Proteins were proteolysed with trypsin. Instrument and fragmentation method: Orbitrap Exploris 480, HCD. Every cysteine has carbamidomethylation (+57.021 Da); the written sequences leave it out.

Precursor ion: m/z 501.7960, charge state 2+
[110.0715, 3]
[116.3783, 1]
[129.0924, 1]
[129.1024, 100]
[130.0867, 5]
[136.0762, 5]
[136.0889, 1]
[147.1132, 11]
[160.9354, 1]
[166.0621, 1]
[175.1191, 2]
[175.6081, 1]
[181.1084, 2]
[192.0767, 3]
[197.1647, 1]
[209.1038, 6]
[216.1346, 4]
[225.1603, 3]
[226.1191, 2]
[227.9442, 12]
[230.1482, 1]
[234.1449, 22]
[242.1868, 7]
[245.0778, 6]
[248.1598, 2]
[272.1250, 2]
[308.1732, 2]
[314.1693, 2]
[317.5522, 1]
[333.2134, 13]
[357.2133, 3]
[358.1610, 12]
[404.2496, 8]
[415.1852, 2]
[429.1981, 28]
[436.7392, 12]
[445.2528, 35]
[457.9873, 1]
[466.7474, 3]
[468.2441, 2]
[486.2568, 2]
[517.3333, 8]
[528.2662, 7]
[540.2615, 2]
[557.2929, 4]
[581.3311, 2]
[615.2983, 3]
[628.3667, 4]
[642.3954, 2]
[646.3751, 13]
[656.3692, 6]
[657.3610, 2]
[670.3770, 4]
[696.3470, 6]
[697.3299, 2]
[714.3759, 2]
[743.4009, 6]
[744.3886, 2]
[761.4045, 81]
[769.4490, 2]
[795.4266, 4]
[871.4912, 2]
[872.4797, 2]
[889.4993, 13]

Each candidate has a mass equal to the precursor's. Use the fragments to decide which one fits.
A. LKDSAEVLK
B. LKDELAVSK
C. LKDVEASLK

Answer: B
Match counts for b and y ions: 8 for A, 14 for B and 9 for C.

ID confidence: 99%
Peaks accounted for: 147.1132 y1 | 234.1449 y2 | 333.2134 y3 | 404.2496 y4 | 517.3333 y5 | 646.3751 y6 | 761.4045 y7 | 889.4993 y8 | 445.2528 y8^2+ | 242.1868 b2 | 357.2133 b3 | 486.2568 b4 | 670.3770 b6 | 769.4490 b7 | 129.1024 y1-H2O | 130.0867 y1-NH3 | 216.1346 y2-H2O | 628.3667 y6-H2O | 743.4009 y7-H2O | 871.4912 y8-H2O | 872.4797 y8-NH3 | 436.7392 y8-NH3^2+ | 225.1603 b2-NH3 | 468.2441 b4-H2O | 581.3311 b5-H2O | 245.0778 int DE | 314.1693 int ELA | 358.1610 int DEL | 429.1981 int DELA